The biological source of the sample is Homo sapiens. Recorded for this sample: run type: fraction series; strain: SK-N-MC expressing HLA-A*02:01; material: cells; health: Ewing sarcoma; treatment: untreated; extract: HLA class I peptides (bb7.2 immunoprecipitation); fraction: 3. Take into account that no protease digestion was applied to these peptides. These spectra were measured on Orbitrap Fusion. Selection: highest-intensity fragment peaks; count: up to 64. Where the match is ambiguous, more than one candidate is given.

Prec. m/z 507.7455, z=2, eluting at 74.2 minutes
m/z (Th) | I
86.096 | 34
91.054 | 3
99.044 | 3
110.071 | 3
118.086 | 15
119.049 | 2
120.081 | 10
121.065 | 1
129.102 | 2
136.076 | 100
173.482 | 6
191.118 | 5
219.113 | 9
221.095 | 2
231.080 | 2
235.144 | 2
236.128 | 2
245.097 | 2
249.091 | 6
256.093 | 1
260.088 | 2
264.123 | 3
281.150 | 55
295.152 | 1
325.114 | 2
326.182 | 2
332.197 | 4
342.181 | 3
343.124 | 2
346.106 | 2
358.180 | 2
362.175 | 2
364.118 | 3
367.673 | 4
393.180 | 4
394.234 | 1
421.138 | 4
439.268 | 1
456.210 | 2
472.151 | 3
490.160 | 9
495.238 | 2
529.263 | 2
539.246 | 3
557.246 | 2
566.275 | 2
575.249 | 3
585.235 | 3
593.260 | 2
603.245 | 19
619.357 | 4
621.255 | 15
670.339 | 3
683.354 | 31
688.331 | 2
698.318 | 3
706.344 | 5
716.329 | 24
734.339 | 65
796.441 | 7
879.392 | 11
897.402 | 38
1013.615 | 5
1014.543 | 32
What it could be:
#1 M(+15.99)TDGSIIYV, 99%
Modifications: oxidation on M1
Calculated mass: 1013.4739 Da
Precursor mass error: +2.5 ppm
Intensity explained: 69%
Backbone bonds with an ion: 6 of 8
Source protein: Circadian locomoter output cycles protein kaput (CLOCK, O15516)
Position in protein: 126-134
Species: Homo sapiens
Fragment ions: 86.10 = L/I immonium; 118.09 = y1; 136.08 = Y immonium; 221.10 = a2; 231.08 = b2-18; 249.09 = b2; 260.09 = int(DGS); 281.15 = y2; 346.11 = b3-18; 364.12 = b3; 394.23 = y3; 421.14 = b4; 490.16 = b5-18; 593.26 = a6; 603.25 = b6-18; 621.26 = b6; 670.34 = b7-64; 706.34 = a7; 716.33 = b7-18; 734.34 = b7; 879.39 = b8-18; 897.40 = b8